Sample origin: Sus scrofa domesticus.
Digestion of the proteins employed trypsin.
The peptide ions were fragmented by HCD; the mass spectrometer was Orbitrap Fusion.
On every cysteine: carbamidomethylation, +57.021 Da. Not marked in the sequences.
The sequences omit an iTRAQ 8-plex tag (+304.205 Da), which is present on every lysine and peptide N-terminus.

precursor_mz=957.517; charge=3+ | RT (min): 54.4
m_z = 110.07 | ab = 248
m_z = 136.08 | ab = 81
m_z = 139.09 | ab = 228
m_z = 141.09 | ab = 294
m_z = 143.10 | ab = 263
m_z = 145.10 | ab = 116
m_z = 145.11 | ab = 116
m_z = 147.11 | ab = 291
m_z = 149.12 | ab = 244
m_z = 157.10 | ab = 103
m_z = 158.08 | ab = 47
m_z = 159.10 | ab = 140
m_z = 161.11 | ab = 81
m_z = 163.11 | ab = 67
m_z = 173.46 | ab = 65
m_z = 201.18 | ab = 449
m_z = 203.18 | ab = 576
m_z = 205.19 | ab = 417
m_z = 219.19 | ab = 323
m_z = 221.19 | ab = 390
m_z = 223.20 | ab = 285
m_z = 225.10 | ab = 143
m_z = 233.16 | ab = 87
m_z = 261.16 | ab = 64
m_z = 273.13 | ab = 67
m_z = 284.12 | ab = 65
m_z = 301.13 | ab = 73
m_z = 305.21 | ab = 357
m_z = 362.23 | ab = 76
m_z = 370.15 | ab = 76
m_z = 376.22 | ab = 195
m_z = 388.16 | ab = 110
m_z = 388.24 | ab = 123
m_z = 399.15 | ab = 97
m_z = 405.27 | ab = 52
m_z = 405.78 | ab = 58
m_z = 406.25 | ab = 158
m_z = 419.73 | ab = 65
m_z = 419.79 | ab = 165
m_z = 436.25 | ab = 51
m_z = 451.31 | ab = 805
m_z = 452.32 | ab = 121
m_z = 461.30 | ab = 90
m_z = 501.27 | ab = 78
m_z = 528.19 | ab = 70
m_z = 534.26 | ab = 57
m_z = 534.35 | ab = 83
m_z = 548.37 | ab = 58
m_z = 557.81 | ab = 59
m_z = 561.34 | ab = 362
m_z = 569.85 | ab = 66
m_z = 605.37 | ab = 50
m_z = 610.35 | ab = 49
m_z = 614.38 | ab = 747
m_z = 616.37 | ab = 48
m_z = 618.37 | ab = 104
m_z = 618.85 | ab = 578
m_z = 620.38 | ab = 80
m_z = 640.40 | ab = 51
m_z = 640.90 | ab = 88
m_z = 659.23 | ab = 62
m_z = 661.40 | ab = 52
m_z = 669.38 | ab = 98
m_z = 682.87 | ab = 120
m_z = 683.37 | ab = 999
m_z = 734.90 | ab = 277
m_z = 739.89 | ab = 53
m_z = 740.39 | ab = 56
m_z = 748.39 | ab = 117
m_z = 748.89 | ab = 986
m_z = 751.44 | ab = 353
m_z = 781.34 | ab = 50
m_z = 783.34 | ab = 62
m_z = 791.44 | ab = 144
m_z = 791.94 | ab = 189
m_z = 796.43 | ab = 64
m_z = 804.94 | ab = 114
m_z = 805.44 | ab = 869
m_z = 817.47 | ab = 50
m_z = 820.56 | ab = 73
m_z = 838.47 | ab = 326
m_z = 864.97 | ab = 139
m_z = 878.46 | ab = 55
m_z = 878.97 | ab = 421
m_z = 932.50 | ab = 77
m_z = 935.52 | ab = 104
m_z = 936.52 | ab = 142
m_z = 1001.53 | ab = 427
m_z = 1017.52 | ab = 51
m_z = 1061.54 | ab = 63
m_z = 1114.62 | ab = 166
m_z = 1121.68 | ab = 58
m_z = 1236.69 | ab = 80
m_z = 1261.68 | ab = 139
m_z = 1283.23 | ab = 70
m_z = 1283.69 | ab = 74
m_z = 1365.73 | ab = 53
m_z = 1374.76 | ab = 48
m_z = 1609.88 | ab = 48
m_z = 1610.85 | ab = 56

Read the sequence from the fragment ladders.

At charge 3+, a precursor m/z of 957.517 gives a neutral mass of 2869.529 Da.

The y ladder begins at 19.018 (water plus a proton) and is read from the C-terminus:
y1 451.31: +432.29 = K(+304.21)
y2 614.38: +163.07 = Y
y3 751.44: +137.06 = H
y4 838.47: +87.03 = S
y5 1001.53: +163.06 = Y
y6 1114.62: +113.09 = L/I
y7 1261.68: +147.06 = F
y8 1374.76: +113.08 = L/I
Intact peptide (MH+) less the final y ion: 1495.78 = a gap (residues unknown)

Reading the b ions from the N-terminus, with a proton (1.007) as the start:
b1 406.25: +405.24 = T with the terminal +304.21
b(n) 1121.68: +715.43 = a gap (residues unknown)
b(n) 1236.69: +115.01 = D
b(n) 1365.73: +129.04 = E

Given the precursor mass, the b ion at 1365.73 and the y ion at 1374.76 break bonds that are 131.05 apart: M

What the steps support is T[715.43 Da]DEMLFLYSHYK; they leave the rest open. I and L are not distinguished.

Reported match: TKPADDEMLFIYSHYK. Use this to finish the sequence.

- K(+304.21)PAD: calculated 715.417, observed 715.43
Its calculated mass is 2869.545 Da, and the precursor gives 2869.529.

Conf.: secure, 99%
Peak identities:
451.31  y1
614.38  y2
751.44  y3
376.22  y3(2+)
838.47  y4
419.73  y4(2+)
1001.53  y5
501.27  y5(2+)
1114.62  y6
557.81  y6(2+)
1261.68  y7
1374.76  y8
406.25  b1
419.79  b2(2+)
1121.68  b5
561.34  b5(2+)
1236.69  b6
618.85  b6(2+)
1365.73  b7
683.37  b7(2+)
748.89  b8(2+)
1609.88  b9
805.44  b9(2+)
878.97  b10(2+)
935.52  b11(2+)
820.56  b2-H2O
610.35  b6-NH3(2+)
739.89  b8-H2O(2+)
740.39  b8-NH3(2+)
796.43  b9-H2O(2+)
225.10  internal-SH
233.16  internal-LF-CO
261.16  internal-LF
273.13  internal-HY-CO
284.12  internal-PAD
301.13  internal-HY
370.15  internal-YSH-H2O
388.16  internal-YSH
399.15  internal-PADD
528.19  internal-PADDE
659.23  internal-PADDEM
110.07  immonium H
136.08  immonium Y